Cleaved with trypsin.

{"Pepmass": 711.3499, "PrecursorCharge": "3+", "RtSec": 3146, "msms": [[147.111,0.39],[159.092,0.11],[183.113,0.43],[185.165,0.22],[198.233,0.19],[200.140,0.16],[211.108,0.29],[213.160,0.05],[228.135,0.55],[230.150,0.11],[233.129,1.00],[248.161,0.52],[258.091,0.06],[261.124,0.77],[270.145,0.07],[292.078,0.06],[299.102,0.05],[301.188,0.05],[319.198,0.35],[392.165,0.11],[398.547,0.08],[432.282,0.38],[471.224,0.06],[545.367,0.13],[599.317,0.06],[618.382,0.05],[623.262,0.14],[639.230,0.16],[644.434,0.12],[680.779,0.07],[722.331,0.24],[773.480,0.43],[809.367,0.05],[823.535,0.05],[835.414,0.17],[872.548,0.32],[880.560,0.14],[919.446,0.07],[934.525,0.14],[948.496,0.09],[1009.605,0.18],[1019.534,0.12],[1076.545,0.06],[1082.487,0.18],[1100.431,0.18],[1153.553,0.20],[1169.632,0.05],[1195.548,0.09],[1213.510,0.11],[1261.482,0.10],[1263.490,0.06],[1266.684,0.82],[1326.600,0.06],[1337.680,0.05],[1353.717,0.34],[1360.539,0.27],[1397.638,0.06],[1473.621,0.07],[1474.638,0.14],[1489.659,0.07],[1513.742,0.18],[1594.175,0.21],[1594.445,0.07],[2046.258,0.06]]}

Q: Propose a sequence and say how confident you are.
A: INPYMC[Carbamidomethyl]SPC[Carbamidomethyl]HVEVILATK [99%]

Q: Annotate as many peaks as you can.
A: y1 147.111, VI-CO internal 185.165, a2 200.140, b2-NH3 211.108, VI internal 213.160, b2 228.135, y2-H2O 230.150, PY-CO internal 233.129, y2 248.161, PC[Carbamidomethyl] internal 258.091, PY internal 261.124, MC[Carbamidomethyl] internal 292.078, y3-H2O 301.188, y3 319.198, PYM internal 392.165, y4 432.282, b4-NH3 471.224, y5 545.367, PC[Carbamidomethyl]HVE internal 623.262, PYMC[Carbamidomethyl]S internal 639.230, y6 644.434, PC[Carbamidomethyl]HVEV internal 722.331, y7 773.480, y8 872.548, y9 1009.605, y10 1169.632, y11 1266.684, y12 1353.717, y13 1513.742

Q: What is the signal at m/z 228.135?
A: m/z 228.135 = b2; the first 2 residues (IN), charge 1+.

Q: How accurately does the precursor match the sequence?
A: Computed m/z 711.3494, giving +0.7 ppm error.